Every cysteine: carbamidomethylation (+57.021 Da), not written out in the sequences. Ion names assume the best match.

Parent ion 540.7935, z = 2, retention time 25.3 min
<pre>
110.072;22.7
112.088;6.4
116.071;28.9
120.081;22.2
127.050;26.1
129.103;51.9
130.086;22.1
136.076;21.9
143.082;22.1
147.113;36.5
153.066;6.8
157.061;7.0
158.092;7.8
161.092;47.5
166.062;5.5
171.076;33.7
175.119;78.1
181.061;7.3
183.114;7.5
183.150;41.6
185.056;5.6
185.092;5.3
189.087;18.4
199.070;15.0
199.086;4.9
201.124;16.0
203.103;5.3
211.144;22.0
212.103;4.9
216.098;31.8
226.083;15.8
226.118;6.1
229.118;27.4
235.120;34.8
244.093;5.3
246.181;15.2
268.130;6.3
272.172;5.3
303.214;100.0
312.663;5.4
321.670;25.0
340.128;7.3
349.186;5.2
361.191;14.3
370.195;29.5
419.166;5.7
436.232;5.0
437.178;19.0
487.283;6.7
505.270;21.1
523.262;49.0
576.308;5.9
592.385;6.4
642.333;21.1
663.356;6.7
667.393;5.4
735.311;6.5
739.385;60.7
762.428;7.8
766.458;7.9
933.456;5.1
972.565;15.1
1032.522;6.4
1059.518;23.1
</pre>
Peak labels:
y1 +R: 175.12
y2 +K: 303.21
y4 +SD: 505.27
y5 +H: 642.33
y5++: 321.67
y6 +P: 739.39
y6++: 370.20
b2 +LD: 229.12
b5 +IPH: 576.31
y1-NH3: 158.09
y5-H2O++: 312.66
y6-H2O++: 361.19
a2: 201.12
int HSD: 340.13
int PHSD: 437.18
immonium H: 110.07
immonium R-NH3: 112.09
Interpretation: LDIPHSDKR [secure]
Modifications: none; Formula: C46H77N15O15; Intensity explained: 38%; Bonds covered: 6 of 8; Observed mass: 1079.572 Da; Order taken from the database: L1-D2, S6-D7

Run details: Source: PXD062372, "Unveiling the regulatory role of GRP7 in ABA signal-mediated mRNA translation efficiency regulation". The material is from Arabidopsis thaliana. The study examines how abscisic acid signalling regulates mRNA translation efficiency in Arabidopsis through the RNA-binding proteins GRP7 and GRP8. In this proteomics part, FLAG-tagged ribosomal protein eL18 was immunoprecipitated from transgenic seedlings to identify ribosome-associated proteins, with wild-type Col-0 seedlings as the negative control. Sample conditions: material: seedlings, 3 days old; strain: Col-0; genotype: pACTIN2::FLAG-eL18y transgenic; extract: anti-FLAG immunoprecipitate; method: in-gel digest, nanoLC-MS/MS Q Exactive. Peptides were generated by digestion with trypsin. MS/MS fragmentation: HCD.